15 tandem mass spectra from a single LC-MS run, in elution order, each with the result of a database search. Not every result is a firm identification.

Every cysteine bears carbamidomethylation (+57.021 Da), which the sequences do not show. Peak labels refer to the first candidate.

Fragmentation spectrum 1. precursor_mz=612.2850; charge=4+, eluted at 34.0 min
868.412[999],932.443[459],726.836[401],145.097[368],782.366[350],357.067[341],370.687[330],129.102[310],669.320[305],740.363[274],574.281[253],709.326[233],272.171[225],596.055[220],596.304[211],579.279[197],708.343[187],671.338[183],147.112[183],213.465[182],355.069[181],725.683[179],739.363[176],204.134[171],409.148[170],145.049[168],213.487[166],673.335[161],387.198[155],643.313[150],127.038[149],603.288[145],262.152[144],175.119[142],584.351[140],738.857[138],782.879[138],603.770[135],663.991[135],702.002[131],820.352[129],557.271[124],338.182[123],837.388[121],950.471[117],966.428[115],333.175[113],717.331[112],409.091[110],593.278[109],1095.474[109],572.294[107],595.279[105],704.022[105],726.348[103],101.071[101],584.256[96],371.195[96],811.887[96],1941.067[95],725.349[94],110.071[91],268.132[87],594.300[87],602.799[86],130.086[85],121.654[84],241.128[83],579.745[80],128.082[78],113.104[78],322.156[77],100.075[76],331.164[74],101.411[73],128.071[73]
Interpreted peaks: no ion series assigned
Matches: unidentified

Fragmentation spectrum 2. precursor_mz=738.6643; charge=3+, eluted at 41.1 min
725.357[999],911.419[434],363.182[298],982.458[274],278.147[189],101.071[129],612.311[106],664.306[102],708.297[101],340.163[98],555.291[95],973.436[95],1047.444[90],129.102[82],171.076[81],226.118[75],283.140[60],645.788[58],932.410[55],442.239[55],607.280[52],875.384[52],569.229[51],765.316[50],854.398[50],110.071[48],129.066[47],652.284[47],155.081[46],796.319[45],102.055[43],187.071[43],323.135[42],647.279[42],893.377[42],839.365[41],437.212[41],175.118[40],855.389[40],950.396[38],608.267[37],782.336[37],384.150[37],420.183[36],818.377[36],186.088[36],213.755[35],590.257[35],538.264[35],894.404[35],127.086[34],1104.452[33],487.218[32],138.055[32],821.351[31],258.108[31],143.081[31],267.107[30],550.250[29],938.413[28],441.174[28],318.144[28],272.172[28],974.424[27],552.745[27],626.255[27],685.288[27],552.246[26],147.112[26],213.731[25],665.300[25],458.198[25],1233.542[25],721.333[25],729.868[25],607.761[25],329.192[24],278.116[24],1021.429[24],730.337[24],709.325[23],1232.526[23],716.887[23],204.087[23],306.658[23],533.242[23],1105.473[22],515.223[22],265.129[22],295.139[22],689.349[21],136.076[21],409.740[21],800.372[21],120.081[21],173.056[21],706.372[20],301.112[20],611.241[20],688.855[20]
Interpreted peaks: no ion series assigned
Matches: unknown

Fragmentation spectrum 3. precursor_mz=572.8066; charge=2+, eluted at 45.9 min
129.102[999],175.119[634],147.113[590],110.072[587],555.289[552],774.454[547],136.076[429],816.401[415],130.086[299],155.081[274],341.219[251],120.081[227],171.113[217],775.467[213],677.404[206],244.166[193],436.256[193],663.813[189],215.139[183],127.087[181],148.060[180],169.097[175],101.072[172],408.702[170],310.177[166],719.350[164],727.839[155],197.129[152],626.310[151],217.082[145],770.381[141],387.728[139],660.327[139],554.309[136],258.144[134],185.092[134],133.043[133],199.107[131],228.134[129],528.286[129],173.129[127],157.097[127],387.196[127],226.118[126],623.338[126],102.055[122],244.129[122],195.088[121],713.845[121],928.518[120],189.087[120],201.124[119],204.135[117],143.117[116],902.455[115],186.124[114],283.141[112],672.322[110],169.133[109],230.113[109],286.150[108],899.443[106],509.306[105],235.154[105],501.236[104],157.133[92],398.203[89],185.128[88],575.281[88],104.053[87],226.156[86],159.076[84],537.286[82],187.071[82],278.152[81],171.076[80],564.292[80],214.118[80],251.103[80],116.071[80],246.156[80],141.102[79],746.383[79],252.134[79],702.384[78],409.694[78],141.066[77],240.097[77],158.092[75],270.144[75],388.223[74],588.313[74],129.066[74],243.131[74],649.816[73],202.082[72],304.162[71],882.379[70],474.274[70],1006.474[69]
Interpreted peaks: 147.113 = y_1, 244.166 = y_2, 341.219 = y_3, 509.306 = y_5, 677.404 = y_7, 774.454 = y_8, 387.728 = y_8 2+, 436.256 = y_9 2+, 928.518 = y_10, 217.082 = b_2, 129.102 = y_1-H2O, 130.086 = y_1-NH3, 226.156 = y_2-H2O, 189.087 = a_2, 564.292 = parent-NH3 2+, 102.055 = imm(E)
Matches:
- SEGPPPAPAPPK (90%)
PTMs: none
Chemical formula: C52H81N13O16
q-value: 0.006

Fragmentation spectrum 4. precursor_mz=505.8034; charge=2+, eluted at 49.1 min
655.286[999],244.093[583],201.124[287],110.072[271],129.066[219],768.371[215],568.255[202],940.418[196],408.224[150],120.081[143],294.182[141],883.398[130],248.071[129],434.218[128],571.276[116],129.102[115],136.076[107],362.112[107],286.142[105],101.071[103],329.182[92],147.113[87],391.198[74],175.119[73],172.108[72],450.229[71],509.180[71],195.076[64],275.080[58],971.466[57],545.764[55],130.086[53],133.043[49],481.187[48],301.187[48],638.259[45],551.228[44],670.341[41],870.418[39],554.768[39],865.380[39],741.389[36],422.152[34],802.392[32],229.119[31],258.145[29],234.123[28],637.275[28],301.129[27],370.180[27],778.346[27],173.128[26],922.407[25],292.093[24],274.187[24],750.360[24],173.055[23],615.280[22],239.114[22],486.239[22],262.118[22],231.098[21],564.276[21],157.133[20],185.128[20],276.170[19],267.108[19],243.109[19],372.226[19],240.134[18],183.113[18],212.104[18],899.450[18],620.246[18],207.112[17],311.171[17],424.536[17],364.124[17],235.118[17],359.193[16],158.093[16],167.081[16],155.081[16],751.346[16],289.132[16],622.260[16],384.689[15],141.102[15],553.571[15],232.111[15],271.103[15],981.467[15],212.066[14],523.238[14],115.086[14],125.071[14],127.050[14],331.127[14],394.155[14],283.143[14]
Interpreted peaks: no ion series assigned
Matches: none found

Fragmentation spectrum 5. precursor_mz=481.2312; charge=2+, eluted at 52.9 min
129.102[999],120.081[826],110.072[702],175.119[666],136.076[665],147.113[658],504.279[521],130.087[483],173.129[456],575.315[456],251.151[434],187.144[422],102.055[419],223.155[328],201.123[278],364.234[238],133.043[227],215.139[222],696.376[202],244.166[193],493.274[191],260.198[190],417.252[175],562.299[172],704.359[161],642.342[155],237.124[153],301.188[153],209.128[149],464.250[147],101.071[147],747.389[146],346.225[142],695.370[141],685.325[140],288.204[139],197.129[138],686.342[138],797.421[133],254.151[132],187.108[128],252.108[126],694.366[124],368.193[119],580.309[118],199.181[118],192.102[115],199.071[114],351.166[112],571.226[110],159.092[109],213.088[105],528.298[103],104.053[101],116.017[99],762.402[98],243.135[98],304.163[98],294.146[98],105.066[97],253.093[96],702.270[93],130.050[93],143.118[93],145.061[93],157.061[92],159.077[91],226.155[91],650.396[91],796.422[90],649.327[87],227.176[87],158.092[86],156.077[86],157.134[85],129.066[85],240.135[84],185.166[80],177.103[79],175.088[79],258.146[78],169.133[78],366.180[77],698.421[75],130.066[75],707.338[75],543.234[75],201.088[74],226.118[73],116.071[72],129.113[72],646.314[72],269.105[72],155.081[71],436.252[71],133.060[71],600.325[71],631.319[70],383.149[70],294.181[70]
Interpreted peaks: 147.113 = y_1, 260.198 = y_2, 528.298 = y_4, 642.342 = y_5, 571.226 = b_5, 702.270 = b_6, 129.102 = y_1-H2O, 130.087 = y_1-NH3, 145.061 = a_2, 543.234 = a_5, 104.053 = imm(M), 110.072 = imm(H), 120.081 = imm(F)
Matches:
- DGFNHMLK (70%)
Likely co-fragmented peptide: HIIESCEASLER, charge 3, m/z 481.90; its peaks: 175.119 = y_1, 251.151 = b_2, 304.163 = y_2, 364.234 = b_3, 504.279 = y_4, 575.315 = y_5, 580.309 = b_5, 704.359 = y_6

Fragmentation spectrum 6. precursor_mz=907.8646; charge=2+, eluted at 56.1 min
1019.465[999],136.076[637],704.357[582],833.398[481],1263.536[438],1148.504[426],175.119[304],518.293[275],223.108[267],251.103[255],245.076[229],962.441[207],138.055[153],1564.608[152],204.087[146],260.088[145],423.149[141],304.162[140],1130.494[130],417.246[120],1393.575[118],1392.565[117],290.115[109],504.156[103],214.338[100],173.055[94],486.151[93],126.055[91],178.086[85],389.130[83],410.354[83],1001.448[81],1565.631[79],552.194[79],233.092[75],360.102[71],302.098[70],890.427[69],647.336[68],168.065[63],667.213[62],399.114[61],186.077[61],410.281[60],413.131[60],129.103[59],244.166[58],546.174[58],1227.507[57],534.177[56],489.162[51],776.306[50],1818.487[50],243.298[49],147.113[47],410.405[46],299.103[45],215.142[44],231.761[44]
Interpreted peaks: no ion series assigned
Matches: no reliable match

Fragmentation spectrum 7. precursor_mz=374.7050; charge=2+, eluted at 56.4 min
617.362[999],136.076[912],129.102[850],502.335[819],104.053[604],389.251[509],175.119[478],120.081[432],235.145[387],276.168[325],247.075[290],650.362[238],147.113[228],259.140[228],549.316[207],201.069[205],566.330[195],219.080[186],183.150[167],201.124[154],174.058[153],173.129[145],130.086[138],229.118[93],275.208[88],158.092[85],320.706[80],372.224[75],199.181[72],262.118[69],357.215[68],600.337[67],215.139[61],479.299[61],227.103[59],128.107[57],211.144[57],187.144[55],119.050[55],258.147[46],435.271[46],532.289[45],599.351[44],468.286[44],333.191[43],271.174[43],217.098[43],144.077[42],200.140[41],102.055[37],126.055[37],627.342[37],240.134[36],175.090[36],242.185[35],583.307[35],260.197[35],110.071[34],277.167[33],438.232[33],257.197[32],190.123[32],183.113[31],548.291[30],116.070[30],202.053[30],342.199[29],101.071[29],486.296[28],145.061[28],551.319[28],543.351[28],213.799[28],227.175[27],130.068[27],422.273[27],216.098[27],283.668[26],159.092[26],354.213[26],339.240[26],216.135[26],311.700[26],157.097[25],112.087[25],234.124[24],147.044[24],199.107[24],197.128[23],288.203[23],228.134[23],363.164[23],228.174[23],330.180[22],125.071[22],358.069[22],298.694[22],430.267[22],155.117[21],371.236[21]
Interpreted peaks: no ion series assigned
Matches: none found

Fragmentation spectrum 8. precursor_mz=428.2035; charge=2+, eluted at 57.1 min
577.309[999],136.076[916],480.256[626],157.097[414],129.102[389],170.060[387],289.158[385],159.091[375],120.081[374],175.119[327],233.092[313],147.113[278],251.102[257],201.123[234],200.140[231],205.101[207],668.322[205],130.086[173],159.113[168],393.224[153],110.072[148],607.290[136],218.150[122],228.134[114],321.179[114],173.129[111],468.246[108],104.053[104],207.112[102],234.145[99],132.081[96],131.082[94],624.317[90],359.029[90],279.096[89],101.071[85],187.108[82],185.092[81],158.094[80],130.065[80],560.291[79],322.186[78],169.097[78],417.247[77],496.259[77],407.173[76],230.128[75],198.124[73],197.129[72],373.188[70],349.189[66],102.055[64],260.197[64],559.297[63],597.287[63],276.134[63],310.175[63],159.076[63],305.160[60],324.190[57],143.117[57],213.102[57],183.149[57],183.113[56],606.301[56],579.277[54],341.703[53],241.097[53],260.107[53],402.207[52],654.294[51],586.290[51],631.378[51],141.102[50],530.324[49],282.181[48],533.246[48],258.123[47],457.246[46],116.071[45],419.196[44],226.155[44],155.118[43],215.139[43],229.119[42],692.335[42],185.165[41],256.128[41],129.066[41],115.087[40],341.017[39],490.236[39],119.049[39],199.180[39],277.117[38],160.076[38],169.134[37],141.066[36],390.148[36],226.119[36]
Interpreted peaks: 175.119 = y_1, 322.186 = y_2, 393.224 = y_3, 480.256 = y_4, 577.309 = y_5, 289.158 = y_5 2+, 692.335 = y_6, 279.096 = b_2, 158.094 = y_1-NH3, 305.160 = y_2-NH3, 559.297 = y_5-H2O, 251.102 = a_2, 419.196 = parent-H2O 2+, 256.128 = int. PSA, 120.081 = imm(F), 136.076 = imm(Y)
Matches:
- YDPSAFR (95%)
PTMs: none
Chemical formula: C39H54N10O12
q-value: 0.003

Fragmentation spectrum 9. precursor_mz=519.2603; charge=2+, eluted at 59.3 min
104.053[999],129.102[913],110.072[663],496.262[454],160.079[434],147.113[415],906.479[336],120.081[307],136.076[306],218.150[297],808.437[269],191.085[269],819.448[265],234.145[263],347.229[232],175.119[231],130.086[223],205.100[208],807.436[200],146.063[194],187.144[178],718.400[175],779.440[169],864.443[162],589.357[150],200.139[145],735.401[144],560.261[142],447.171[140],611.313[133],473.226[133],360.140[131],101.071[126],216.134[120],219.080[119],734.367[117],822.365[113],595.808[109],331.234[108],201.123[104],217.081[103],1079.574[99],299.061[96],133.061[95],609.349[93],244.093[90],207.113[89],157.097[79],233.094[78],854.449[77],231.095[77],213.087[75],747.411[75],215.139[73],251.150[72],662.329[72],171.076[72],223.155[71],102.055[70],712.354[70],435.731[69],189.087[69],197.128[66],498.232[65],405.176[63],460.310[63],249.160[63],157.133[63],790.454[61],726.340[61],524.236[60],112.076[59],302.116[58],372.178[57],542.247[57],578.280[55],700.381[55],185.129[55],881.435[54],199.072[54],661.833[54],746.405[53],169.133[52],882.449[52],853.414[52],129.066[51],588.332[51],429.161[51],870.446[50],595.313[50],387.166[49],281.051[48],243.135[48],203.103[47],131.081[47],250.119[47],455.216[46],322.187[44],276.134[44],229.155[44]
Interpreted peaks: 147.113 = y_1, 234.145 = y_2, 347.229 = y_3, 460.310 = y_4, 589.357 = y_5, 718.400 = y_6, 819.448 = y_7, 906.479 = y_8, 219.080 = b_2, 129.102 = y_1-H2O, 130.086 = y_1-NH3, 216.134 = y_2-H2O, 302.116 = b_3-H2O, 191.085 = a_2, 360.140 = int. TEE, 372.178 = int. EEI, 447.171 = int. STEE, 473.226 = int. TEEI, 102.055 = imm(E), 104.053 = imm(M)
Matches:
- MSTEEIISK (99%)
PTMs: none
Chemical formula: C43H76N10O17S
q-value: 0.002

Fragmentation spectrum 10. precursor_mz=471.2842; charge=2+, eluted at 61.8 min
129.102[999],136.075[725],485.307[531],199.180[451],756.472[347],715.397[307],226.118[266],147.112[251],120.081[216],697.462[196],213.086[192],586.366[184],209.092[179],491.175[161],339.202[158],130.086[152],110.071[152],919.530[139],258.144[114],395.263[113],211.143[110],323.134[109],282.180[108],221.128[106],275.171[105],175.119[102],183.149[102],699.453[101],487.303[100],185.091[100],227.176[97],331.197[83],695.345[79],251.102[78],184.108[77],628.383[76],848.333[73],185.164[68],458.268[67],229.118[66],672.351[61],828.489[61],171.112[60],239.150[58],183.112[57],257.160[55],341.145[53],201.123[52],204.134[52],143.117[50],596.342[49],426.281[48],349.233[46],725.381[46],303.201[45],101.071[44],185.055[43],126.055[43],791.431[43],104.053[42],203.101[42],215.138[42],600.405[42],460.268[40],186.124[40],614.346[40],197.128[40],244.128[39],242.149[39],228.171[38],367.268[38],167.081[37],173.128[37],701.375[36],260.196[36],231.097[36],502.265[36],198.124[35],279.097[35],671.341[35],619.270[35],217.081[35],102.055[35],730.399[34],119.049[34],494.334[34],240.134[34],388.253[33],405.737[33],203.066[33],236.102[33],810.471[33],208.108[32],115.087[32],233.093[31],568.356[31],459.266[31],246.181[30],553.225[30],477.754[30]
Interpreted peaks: 147.112 = y_1, 275.171 = y_2, 388.253 = y_3, 485.307 = y_4, 614.346 = y_5, 715.397 = y_6, 828.489 = y_7, 227.176 = b_2, 129.102 = y_1-H2O, 130.086 = y_1-NH3, 257.160 = y_2-H2O, 258.144 = y_2-NH3, 596.342 = y_5-H2O, 810.471 = y_7-H2O, 405.737 = y_7-H2O 2+, 199.180 = a_2, 339.202 = int. PLQ, 101.071 = imm(Q), 102.055 = imm(E)
Matches:
- LLTEPLQK (99%)
PTMs: none
Chemical formula: C43H76N10O13
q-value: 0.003

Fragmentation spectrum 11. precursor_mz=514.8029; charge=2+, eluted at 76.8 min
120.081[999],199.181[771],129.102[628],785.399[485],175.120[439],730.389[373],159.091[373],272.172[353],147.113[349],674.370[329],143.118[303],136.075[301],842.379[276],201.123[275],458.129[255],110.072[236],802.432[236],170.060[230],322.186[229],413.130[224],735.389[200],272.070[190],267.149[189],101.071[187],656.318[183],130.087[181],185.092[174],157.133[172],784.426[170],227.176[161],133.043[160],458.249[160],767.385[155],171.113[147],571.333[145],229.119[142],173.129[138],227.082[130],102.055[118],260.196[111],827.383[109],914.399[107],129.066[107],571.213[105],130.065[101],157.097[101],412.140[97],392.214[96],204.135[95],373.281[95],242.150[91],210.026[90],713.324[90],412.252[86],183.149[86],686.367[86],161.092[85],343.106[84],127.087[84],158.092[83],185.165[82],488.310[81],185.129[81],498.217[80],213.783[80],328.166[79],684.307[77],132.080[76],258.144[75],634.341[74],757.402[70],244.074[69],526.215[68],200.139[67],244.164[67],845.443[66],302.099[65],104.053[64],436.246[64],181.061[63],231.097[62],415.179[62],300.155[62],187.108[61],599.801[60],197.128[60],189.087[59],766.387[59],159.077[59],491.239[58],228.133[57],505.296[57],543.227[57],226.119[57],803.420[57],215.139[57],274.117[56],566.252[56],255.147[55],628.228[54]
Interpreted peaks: 147.113 = y_1, 260.196 = y_2, 373.281 = y_3, 488.310 = y_4, 674.370 = y_6, 802.432 = y_7, 227.176 = b_2, 412.252 = b_4, 656.318 = b_6, 129.102 = y_1-H2O, 130.087 = y_1-NH3, 784.426 = y_7-H2O, 785.399 = y_7-NH3, 199.181 = a_2, 302.099 = int. GED, 415.179 = int. GEDL, 101.071 = imm(Q), 102.055 = imm(E)
Matches:
- IIQGEDLLK (95%)
PTMs: none
Chemical formula: C46H81N11O15
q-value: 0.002

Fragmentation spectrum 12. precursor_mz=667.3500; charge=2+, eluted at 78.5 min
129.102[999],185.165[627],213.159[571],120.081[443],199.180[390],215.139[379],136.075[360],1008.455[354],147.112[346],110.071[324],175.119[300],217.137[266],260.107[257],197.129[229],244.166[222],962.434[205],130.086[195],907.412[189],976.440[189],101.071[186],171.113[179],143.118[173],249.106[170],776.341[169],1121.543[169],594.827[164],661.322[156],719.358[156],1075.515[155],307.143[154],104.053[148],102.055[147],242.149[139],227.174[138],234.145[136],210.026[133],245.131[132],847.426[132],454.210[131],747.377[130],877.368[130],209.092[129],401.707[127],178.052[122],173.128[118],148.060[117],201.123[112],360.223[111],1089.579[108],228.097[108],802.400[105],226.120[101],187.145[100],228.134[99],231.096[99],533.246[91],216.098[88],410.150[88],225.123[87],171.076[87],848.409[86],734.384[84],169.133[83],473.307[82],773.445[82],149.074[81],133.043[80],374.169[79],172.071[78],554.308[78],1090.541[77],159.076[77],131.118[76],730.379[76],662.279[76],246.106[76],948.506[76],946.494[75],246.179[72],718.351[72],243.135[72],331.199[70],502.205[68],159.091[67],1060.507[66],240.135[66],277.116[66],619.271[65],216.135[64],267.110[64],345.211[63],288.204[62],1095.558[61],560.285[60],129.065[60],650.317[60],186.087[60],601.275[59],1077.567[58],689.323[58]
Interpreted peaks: 147.112 = y_1, 246.179 = y_2, 360.223 = y_3, 473.307 = y_4, 747.377 = y_6, 907.412 = y_7, 454.210 = y_7 2+, 1008.455 = y_8, 1121.543 = y_9, 213.159 = b_2, 129.102 = y_1-H2O, 130.086 = y_1-NH3, 185.165 = a_2, 133.043 = imm(C(cam))
Matches:
- VLLTCNCLNVK (99%)
PTMs: only the fixed ones
Chemical formula: C56H100N16O17S2
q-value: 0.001

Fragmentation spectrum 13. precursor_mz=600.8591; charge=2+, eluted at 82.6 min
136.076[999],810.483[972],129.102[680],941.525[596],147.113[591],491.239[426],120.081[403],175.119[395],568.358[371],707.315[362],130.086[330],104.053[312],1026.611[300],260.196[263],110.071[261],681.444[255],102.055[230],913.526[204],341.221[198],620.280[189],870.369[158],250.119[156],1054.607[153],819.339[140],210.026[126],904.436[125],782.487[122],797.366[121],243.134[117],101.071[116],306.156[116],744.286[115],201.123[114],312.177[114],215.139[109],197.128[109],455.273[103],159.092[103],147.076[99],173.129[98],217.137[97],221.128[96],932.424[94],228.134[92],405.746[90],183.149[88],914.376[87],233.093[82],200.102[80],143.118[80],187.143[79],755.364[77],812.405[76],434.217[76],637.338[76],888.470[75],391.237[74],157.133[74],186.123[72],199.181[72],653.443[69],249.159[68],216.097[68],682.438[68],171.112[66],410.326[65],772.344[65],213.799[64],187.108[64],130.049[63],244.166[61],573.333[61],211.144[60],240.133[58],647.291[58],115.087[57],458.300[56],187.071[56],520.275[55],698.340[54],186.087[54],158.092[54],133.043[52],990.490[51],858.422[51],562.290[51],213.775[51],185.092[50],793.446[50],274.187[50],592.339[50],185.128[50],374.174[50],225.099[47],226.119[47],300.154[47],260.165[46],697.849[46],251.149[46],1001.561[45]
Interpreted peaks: 147.113 = y_1, 260.196 = y_2, 391.237 = y_3, 520.275 = y_4, 455.273 = b_5, 568.358 = b_6, 681.444 = b_7, 341.221 = b_7 2+, 810.483 = b_8, 405.746 = b_8 2+, 941.525 = b_9, 1054.607 = b_10, 129.102 = y_1-H2O, 130.086 = y_1-NH3, 1026.611 = y_10-H2O, 653.443 = a_7, 782.487 = a_8, 913.526 = a_9, 200.102 = int. AAG, 228.134 = int. AGV, 374.174 = int. LEM, 102.055 = imm(E), 104.053 = imm(M)
Matches:
- RAAGVILEMIK (85%)
PTMs: none
Chemical formula: C53H97N15O14S
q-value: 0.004

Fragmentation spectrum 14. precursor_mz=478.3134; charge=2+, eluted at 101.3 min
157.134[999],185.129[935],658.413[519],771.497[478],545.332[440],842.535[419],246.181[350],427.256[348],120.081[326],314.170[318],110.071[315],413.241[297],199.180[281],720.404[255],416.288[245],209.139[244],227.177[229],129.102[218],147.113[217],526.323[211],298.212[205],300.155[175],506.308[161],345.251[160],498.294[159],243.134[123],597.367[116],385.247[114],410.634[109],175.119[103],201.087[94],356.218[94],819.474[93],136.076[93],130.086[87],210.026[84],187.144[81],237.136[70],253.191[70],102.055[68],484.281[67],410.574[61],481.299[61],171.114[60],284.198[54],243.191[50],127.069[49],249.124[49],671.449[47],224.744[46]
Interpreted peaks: 147.113 = y_1, 246.181 = y_2, 658.413 = y_6, 842.535 = y_8, 227.177 = b_2, 298.212 = b_3, 413.241 = b_4, 526.323 = b_5, 597.367 = b_6, 129.102 = y_1-H2O, 130.086 = y_1-NH3, 199.180 = a_2, 385.247 = a_4, 284.198 = int. ALV, 300.155 = int. LAD
Matches:
- LLADLALVK (95%)
PTMs: none
Chemical formula: C45H82N10O12
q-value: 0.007

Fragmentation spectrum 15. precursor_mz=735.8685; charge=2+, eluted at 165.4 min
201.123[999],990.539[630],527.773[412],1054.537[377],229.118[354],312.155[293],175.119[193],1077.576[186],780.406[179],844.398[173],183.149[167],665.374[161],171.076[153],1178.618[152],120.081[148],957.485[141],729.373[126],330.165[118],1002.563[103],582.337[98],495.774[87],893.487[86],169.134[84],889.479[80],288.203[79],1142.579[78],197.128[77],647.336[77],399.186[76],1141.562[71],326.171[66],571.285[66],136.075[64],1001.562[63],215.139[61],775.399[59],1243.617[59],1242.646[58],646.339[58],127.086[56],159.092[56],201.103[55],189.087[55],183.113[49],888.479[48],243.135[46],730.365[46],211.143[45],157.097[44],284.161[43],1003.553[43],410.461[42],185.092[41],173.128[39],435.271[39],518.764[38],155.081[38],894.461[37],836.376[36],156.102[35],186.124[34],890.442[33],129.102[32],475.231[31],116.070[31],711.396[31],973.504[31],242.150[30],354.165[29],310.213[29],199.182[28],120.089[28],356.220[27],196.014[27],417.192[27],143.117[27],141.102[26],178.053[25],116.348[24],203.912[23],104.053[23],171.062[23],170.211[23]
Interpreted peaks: no ion series assigned
Matches: unidentified

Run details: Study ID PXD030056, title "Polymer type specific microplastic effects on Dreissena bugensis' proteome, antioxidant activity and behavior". The sample originates from Dreissena rostriformis bugensis. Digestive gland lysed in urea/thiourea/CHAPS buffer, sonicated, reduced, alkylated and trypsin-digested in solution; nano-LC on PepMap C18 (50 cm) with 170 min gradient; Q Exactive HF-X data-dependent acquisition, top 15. Proteins were proteolysed with trypsin. Instrument: Q Exactive HF-X.